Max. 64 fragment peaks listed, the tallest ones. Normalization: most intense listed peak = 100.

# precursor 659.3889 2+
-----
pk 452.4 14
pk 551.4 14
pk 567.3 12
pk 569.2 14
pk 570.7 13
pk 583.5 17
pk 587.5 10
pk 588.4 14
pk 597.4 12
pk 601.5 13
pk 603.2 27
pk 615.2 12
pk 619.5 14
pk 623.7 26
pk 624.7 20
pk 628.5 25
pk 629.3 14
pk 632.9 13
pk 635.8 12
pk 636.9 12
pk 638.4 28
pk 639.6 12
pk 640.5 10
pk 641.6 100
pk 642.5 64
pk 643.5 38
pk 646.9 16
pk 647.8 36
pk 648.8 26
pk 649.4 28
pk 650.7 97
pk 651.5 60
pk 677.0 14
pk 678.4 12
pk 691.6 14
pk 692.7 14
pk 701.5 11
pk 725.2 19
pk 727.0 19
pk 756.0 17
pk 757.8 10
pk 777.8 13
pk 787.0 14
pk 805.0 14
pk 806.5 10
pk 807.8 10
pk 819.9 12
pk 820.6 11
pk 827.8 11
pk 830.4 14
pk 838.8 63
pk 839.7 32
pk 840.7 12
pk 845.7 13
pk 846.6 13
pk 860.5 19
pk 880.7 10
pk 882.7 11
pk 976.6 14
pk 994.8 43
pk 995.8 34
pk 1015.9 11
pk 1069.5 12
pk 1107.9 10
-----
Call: LPIGVFFAAVGAR
Posterior probability: 0.99
Modified residues: none | Monoisotopic mass: 1316.7605 Da | Explained intensity: 21% | Order taken from the database: L1-I3, G4-V5, F6-R13
Peak assignments:
-----
pk 452.4 14 [a5]
pk 551.4 14 [?]
pk 567.3 12 [?]
pk 569.2 14 [?]
pk 570.7 13 [?]
pk 583.5 17 [?]
pk 587.5 10 [?]
pk 588.4 14 [?]
pk 597.4 12 [?]
pk 601.5 13 [?]
pk 603.2 27 [?]
pk 615.2 12 [?]
pk 619.5 14 [?]
pk 623.7 26 [?]
pk 624.7 20 [?]
pk 628.5 25 [?]
pk 629.3 14 [?]
pk 632.9 13 [?]
pk 635.8 12 [?]
pk 636.9 12 [?]
pk 638.4 28 [?]
pk 639.6 12 [?]
pk 640.5 10 [?]
pk 641.6 100 [?]
pk 642.5 64 [?]
pk 643.5 38 [?]
pk 646.9 16 [?]
pk 647.8 36 [?]
pk 648.8 26 [?]
pk 649.4 28 [?]
pk 650.7 97 [precursor-H2O++]
pk 651.5 60 [?]
pk 677.0 14 [?]
pk 678.4 12 [?]
pk 691.6 14 [?]
pk 692.7 14 [?]
pk 701.5 11 [?]
pk 725.2 19 [?]
pk 727.0 19 [?]
pk 756.0 17 [?]
pk 757.8 10 [?]
pk 777.8 13 [?]
pk 787.0 14 [?]
pk 805.0 14 [?]
pk 806.5 10 [?]
pk 807.8 10 [?]
pk 819.9 12 [?]
pk 820.6 11 [?]
pk 827.8 11 [?]
pk 830.4 14 [?]
pk 838.8 63 [y8]
pk 839.7 32 [y8 13C]
pk 840.7 12 [?]
pk 845.7 13 [?]
pk 846.6 13 [?]
pk 860.5 19 [?]
pk 880.7 10 [?]
pk 882.7 11 [?]
pk 976.6 14 [?]
pk 994.8 43 [y10]
pk 995.8 34 [y10 13C]
pk 1015.9 11 [?]
pk 1069.5 12 [?]
pk 1107.9 10 [?]
-----

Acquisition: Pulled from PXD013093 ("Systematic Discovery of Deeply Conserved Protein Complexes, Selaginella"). The sample comes from Selaginella moellendorffii. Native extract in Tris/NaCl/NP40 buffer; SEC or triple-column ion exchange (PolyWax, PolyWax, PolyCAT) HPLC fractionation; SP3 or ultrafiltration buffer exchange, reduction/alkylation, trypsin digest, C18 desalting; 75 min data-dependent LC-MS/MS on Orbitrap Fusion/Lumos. Sample conditions: run type: fraction series; material: green tissue; extract: native protein extract, size exclusion chromatography; fraction: SEC fraction 06. Proteins were cut into peptides with trypsin. MS/MS acquired on Orbitrap Fusion Lumos. Expect fragment mass errors of up to 0.5 m/z.